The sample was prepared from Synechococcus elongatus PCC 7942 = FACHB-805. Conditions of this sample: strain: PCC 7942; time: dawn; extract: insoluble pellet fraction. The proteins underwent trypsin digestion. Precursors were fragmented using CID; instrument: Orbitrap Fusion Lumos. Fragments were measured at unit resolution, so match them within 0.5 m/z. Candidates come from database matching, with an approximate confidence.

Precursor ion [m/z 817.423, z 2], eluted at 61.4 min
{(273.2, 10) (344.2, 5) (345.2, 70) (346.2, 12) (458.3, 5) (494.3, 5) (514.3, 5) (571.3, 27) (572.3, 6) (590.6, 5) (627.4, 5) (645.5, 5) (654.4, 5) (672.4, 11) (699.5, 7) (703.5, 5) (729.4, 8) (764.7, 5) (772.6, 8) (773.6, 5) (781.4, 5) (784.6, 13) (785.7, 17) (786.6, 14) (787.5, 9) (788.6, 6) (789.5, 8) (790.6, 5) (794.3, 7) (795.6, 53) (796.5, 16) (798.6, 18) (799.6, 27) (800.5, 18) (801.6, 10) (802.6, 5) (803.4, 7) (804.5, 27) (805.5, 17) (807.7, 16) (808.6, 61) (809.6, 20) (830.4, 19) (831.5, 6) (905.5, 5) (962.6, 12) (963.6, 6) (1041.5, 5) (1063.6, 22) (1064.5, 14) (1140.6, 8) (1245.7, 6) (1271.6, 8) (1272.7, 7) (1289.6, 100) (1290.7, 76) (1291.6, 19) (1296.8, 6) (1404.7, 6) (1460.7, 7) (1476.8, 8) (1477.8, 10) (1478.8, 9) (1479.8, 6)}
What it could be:
1. [+229.1629]-DPETGTPNVGVYR - 99%
Chemical formula: C68[13C]4H113N18[15N]O24
Monoisotopic mass: 1632.8310 Da
Explained intensity: 55%
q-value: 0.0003
From protein: 3-octaprenyl-4hydroxybenzoate decarboxylase (Synpcc7942_2588, Q31K01)
Location: 164-176
Organism: Synechococcus elongatus
Order not fixed by the main ion series: P2-E3, P7-N8, G10-V11, Y12-R13
Peak annotations: [(345.2, "b(1)"), (494.3, "y(4)"), (571.3, "b(3)"), (572.3, "b(3) isotope"), (645.5, "y(12) 2+"), (654.4, "b(4)-H2O"), (672.4, "b(4)"), (729.4, "b(5)"), (804.5, "y(7)"), (805.5, "y(7) isotope"), (808.6, "precursor-H2O 2+"), (830.4, "b(6)"), (831.5, "b(6) isotope"), (905.5, "y(8)"), (962.6, "y(9)"), (963.6, "y(9) isotope"), (1041.5, "b(8)"), (1063.6, "y(10)"), (1064.5, "y(10) isotope"), (1140.6, "b(9)"), (1271.6, "y(12)-H2O"), (1289.6, "y(12)"), (1290.7, "y(12) isotope"), (1296.8, "b(11)")]